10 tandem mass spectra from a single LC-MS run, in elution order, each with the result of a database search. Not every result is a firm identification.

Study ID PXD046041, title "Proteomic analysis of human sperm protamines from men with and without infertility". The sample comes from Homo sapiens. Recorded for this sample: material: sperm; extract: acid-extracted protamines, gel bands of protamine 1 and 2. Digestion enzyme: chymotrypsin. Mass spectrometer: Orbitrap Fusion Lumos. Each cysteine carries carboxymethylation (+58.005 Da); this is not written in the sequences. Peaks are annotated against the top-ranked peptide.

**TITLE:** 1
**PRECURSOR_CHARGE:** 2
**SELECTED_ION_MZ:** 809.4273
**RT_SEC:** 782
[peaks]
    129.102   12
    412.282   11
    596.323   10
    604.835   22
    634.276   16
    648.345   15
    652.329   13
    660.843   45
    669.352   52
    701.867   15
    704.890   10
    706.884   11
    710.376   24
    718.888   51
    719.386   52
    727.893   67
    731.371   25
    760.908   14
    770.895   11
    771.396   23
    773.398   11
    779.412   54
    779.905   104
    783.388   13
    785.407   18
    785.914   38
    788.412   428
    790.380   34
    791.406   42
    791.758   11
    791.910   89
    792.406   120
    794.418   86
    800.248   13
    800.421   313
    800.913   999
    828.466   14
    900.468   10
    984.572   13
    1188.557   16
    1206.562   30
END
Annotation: {"b3": 412.282, "b10-NH3^2+": 596.323, "b10^2+": 604.835, "y5": 634.276, "b11-NH3^2+": 660.843, "b11^2+": 669.352, "b12-NH3^2+": 710.376, "b12^2+": 718.888, "b12^2+ 13C": 719.386, "y12^2+": 731.371, "y6": 790.380, "parent-H2O^2+": 800.421, "parent-NH3^2+": 800.913, "b7": 828.466, "b8": 984.572, "y10-H2O": 1188.557, "y10": 1206.562}
Best match: RVRSLSERSHEVY
Est. probability: 0.95
Runners-up: n/a
Share of listed intensity explained: 58% | Protein match: Protamine-2 (PRM2, P04554) | Organism: Homo sapiens

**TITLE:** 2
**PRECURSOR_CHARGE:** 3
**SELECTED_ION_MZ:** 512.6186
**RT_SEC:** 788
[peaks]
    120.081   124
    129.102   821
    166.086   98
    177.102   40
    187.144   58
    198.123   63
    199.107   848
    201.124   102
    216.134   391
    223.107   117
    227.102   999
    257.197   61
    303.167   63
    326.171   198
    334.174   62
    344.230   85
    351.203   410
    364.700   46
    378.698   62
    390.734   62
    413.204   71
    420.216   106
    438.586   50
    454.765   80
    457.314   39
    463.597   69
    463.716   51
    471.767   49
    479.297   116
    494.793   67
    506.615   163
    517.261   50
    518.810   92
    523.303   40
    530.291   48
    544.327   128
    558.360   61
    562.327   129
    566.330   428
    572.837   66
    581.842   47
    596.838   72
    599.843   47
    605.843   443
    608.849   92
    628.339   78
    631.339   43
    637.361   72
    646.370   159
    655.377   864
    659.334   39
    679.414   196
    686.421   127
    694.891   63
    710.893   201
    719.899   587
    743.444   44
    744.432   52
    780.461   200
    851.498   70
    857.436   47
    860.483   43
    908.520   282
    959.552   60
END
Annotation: {"imm F": 120.081, "y1": 166.086, "internal SK-H2O": 198.123, "a2": 199.107, "internal IS": 201.124, "internal SK": 216.134, "y2": 223.107, "b2": 227.102, "internal KK": 257.197, "internal SSK": 303.167, "b3": 326.171, "y3-NH3": 334.174, "internal SKK": 344.230, "y3": 351.203, "b8^2+": 378.698, "y7^2+": 390.734, "b4": 413.204, "b9-H2O^2+": 420.216, "y9^2+": 454.765, "internal ISKK": 457.314, "y4": 479.297, "parent-H2O^3+": 506.615, "y10^2+": 518.810, "y11^2+": 562.327, "y5": 566.330, "y12-H2O^2+": 596.838, "y12^2+": 605.843, "y13-H2O^2+": 646.370, "y13^2+": 655.377, "y6": 679.414, "y14-H2O^2+": 710.893, "y14^2+": 719.899, "y7": 780.461, "y8": 851.498, "b9": 857.436, "y9": 908.520}
Best match: PEVSSKGATISKKGF
Est. probability: 0.99
Runners-up: n/a
Share of listed intensity explained: 77% | Protein match: Histone H2B type 1-A (H2BC1, Q96A08) | Organism: Homo sapiens

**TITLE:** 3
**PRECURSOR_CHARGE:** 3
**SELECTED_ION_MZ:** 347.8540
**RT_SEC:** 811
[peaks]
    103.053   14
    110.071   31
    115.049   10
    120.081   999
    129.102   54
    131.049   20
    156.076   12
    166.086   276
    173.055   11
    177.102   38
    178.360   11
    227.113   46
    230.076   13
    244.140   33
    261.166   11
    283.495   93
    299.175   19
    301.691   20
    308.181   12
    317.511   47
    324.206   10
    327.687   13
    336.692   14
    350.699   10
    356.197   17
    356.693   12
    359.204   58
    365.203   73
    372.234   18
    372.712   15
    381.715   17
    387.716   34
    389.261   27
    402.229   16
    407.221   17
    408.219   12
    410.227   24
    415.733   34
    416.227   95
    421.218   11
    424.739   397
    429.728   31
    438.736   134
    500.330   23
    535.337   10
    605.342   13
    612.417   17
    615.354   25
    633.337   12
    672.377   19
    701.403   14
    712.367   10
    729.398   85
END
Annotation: {"internal GG": 115.049, "imm F": 120.081, "y1": 166.086, "internal DG": 173.055, "b2-NH3": 227.113, "internal DGG": 230.076, "b2": 244.140, "b5-H2O^2+": 299.175, "b5^2+": 308.181, "b6-H2O^2+": 327.687, "b6^2+": 336.692, "b7-H2O^2+": 356.197, "b7-NH3^2+": 356.693, "b7^2+": 365.203, "b3": 372.234, "b8-H2O^2+": 429.728, "b8^2+": 438.736, "b4": 500.330, "b5": 615.354, "b6": 672.377, "a7": 701.403, "b7-NH3": 712.367, "b7": 729.398}
Best match: SRKKDGGFF
Est. probability: 0.95
Runners-up: n/a
Share of listed intensity explained: 62% | Protein match: Cilia- and flagella-associated protein 276 (CFAP276, Q5T5A4) | Organism: Homo sapiens

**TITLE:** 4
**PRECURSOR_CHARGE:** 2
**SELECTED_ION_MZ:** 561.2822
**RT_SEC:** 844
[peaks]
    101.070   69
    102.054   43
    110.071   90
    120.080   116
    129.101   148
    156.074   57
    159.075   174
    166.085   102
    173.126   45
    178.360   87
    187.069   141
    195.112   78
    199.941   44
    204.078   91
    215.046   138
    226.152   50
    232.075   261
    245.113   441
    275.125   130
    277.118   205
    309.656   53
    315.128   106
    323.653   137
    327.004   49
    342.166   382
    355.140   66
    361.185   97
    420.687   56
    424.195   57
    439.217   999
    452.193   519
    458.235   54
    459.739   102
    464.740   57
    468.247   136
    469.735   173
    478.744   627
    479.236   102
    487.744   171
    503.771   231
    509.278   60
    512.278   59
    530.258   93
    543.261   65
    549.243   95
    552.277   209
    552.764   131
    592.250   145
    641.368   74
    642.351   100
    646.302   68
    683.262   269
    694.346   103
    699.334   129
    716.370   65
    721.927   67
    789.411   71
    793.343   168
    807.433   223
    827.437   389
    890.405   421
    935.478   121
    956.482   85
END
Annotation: {"imm Q": 101.070, "imm E": 102.054, "imm F": 120.080, "a2": 159.075, "y1": 166.085, "b2": 187.069, "y2-H2O": 277.118, "b3": 315.128, "y7-NH3^2+": 459.739, "y7^2+": 468.247, "b8-H2O^2+": 469.735, "b8^2+": 478.744, "y8^2+": 503.771, "parent-H2O^2+": 552.277, "parent-NH3^2+": 552.764, "y5": 694.346, "b6": 699.334, "y6-H2O": 789.411, "y6": 807.433, "b7": 827.437, "y7": 935.478, "b8": 956.482}
Best match: DAQLRDKEF
Est. probability: 0.98
Runners-up: n/a
Share of listed intensity explained: 37% | Protein match: Protein SPMIP9 (SPMIP9, Q96LM6) | Organism: Homo sapiens

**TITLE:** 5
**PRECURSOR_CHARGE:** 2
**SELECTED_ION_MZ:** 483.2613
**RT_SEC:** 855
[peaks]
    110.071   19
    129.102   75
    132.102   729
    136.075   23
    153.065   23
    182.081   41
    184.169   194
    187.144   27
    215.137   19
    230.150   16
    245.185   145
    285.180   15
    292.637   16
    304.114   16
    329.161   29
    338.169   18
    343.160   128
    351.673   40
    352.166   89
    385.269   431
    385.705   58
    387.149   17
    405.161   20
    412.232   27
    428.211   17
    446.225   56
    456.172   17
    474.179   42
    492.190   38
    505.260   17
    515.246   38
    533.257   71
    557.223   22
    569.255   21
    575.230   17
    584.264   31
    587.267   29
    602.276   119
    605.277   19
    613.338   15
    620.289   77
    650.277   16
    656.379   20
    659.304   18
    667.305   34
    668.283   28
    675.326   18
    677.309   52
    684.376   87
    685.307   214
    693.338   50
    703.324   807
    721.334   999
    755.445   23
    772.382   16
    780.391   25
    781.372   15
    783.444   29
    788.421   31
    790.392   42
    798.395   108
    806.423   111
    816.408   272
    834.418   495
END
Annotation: {"y1": 132.102, "internal TI-CO": 187.144, "internal TI": 215.137, "b2": 230.150, "y2": 245.185, "internal SES": 304.114, "b7-H2O^2+": 352.166, "internal TSES": 405.161, "b4-H2O": 428.211, "b4": 446.225, "a5": 505.260, "b5-H2O": 515.246, "b5": 533.257, "b6-H2O": 602.276, "b6": 620.289, "a7": 693.338, "b7-H2O": 703.324, "b7": 721.334, "a8": 806.423, "b8-H2O": 816.408, "b8": 834.418}
Best match: KTSESSTIL
Est. probability: 0.95
Runners-up: n/a
Share of listed intensity explained: 66%

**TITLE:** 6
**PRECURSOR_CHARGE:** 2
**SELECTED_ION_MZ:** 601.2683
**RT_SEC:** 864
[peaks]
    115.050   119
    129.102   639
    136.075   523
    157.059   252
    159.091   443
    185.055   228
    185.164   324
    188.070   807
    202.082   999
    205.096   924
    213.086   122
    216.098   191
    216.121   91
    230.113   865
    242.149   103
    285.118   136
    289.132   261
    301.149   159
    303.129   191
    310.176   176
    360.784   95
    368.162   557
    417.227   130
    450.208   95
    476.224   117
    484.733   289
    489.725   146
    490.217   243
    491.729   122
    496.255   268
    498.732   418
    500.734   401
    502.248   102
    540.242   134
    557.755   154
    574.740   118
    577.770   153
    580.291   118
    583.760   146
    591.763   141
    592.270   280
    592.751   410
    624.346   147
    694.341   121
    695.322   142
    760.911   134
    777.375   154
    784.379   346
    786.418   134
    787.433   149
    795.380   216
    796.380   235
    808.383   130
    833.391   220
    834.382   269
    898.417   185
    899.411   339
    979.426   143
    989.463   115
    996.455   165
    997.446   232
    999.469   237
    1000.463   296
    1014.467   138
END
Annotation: {"imm Y": 136.075, "imm W": 159.091, "b2-NH3": 185.055, "b2": 202.082, "y1": 205.096, "internal NT": 216.098, "b3-H2O": 285.118, "b3": 303.129, "y2": 368.162, "y6^2+": 450.208, "b8-H2O^2+": 490.217, "y7-H2O^2+": 491.729, "y3": 496.255, "y7^2+": 500.734, "y8^2+": 557.755, "parent-H2O^2+": 592.270, "parent-NH3^2+": 592.751, "y4": 624.346, "b7": 834.382, "y6": 899.411, "b8-H2O": 979.426, "b8": 997.446, "y7": 1000.463}
Best match: SNTNCKKYW
Est. probability: 0.99
Runners-up: n/a
Share of listed intensity explained: 46% | Protein match: Chymotrypsinogen A (P00766) | Organism: Bos taurus

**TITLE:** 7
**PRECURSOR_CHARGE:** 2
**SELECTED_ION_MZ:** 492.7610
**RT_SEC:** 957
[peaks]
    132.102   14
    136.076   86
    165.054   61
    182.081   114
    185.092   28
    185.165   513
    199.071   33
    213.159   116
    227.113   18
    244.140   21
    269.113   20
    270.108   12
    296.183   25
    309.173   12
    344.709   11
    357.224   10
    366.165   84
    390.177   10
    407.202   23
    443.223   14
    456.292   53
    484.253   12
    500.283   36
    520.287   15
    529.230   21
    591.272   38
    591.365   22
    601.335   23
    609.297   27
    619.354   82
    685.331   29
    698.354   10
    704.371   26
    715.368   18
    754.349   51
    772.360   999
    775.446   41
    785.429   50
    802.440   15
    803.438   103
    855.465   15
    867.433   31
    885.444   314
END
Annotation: {"imm Y": 136.076, "y1": 182.081, "internal PS": 185.092, "a2": 185.165, "b2": 213.159, "internal SR": 244.140, "y2": 269.113, "internal LSR": 357.224, "y3": 366.165, "internal SRY": 407.202, "y7^2+": 443.223, "b4": 456.292, "internal LSRY": 520.287, "y4": 529.230, "b5": 619.354, "y5": 685.331, "y6-H2O": 754.349, "y6": 772.360, "a7": 775.446, "b7-H2O": 785.429, "b7": 803.438, "y7-H2O": 867.433, "y7": 885.444}
Best match: VLSRYPSY
Est. probability: 0.98
Runners-up: n/a
Share of listed intensity explained: 87% | Protein match: Kappa-casein (CSN3, P02668) | Organism: Bos taurus

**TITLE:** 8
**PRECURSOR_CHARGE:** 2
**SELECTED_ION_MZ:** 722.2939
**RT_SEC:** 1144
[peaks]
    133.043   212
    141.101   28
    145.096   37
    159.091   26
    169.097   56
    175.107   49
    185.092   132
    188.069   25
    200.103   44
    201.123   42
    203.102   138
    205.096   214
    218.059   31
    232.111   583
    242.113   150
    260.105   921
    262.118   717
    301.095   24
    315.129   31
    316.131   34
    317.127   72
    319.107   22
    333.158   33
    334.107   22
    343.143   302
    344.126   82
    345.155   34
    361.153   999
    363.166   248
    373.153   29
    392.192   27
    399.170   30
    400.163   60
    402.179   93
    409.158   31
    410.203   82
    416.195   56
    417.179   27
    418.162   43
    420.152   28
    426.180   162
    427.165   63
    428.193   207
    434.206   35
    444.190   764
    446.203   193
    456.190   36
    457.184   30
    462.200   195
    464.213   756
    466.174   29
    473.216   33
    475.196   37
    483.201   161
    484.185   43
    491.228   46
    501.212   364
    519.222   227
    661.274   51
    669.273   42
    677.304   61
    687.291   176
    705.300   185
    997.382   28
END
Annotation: {"a2": 145.096, "b3": 334.107, "y8": 997.382}
Best match: TACLCDDNPKTF
Est. probability: 0.40
Runners-up: DFPAGM[+15.9949]LCATTGW (0.05); something unlisted (0.55)
The evidence is split between these peptides.

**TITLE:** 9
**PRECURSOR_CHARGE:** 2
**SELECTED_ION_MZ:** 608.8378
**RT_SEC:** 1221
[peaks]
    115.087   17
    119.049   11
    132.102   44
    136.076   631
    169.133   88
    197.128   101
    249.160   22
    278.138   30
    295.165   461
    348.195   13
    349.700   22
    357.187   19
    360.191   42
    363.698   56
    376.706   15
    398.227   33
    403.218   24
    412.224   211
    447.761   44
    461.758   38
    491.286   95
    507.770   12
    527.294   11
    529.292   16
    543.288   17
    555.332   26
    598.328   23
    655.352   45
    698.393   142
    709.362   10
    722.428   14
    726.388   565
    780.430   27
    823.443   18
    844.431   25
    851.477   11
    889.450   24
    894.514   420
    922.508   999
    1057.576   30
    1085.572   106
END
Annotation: {"y1": 132.102, "imm Y": 136.076, "internal PV-CO": 169.133, "internal PV": 197.128, "y2": 295.165, "b3": 357.187, "internal PVY": 360.191, "b8^2+": 363.698, "b9-H2O^2+": 403.218, "b9^2+": 412.224, "b10^2+": 461.758, "y4": 491.286, "b5": 527.294, "b11^2+": 543.288, "b6": 598.328, "b7": 655.352, "a8": 698.393, "b8-NH3": 709.362, "b8": 726.388, "b9": 823.443, "a10": 894.514, "b10": 922.508, "a11": 1057.576, "b11": 1085.572}
Best match: AERIGAGAPVYL
Est. probability: 0.99
Runners-up: n/a
Share of listed intensity explained: 92% | Protein match: Histone H2A type 1-A (H2AC1, Q96QV6) | Organism: Homo sapiens

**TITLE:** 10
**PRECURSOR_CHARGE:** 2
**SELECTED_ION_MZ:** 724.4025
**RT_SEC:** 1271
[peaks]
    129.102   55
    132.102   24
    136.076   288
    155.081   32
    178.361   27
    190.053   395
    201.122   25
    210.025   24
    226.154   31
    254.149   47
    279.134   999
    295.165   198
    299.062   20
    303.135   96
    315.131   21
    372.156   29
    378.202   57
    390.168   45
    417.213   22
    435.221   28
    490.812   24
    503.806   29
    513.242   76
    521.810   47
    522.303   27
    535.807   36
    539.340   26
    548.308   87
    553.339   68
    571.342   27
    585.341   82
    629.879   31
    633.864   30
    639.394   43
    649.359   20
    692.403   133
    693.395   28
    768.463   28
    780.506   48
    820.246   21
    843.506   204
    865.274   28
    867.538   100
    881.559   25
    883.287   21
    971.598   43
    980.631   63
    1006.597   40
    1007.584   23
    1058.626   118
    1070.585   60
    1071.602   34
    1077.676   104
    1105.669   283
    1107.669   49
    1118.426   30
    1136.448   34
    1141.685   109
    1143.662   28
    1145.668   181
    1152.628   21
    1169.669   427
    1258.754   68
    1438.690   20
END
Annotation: {"imm Y": 136.076, "b1": 190.053, "internal IS": 201.122, "internal KP": 226.154, "y2": 279.134, "b2": 303.135, "b3-H2O": 372.156, "y3": 378.202, "b3": 390.168, "b9^2+": 535.807, "b10^2+": 585.341, "y11^2+": 629.879, "b11^2+": 633.864, "parent-CH4SO^2+": 692.403, "y7": 843.506, "y8": 971.598, "b9-CH4SO": 1006.597, "y9": 1058.626, "b10-CH4SO": 1105.669, "y10": 1145.668, "b10": 1169.669, "y11": 1258.754}
Best match: [+42.0106]-M[+15.9949]ISSKPRLVVPY
Est. probability: 0.99
Runners-up: n/a
Share of listed intensity explained: 66% | Protein match: Calcium-binding tyrosine phosphorylation-regulated protein (CABYR, O75952) | Organism: Homo sapiens